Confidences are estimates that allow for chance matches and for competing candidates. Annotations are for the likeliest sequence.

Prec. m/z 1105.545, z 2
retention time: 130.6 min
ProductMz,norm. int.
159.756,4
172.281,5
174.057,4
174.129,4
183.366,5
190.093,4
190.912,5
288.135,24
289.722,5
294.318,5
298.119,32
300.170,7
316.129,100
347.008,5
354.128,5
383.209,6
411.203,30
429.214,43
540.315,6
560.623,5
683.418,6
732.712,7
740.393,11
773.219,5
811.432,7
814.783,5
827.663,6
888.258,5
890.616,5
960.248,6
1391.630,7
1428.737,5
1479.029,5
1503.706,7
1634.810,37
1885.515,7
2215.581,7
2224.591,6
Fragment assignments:
m/z 540.315: y5
m/z 740.393: y7 +AE
m/z 811.432: y8 +A
m/z 1634.810: y15
m/z 316.129: b2 +EW
m/z 429.214: b3 +L
m/z 298.119: b2-H2O
m/z 411.203: b3-H2O
m/z 288.135: a2
m/z 300.170: internal WL
Top candidate: EWLFPTSFDYLAAEASHLI
P(correct): 90%
Calculated mass: 2209.0732 Da; Backbone bonds with an ion: 6 of 18; Measured neutral mass: 2209.075 Da; Residues the ladder does not order: E1-W2, P5-L11, A13-E14, A15-I19

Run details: Protease for the digest: trypsin. Analysis was carried out on Q Exactive.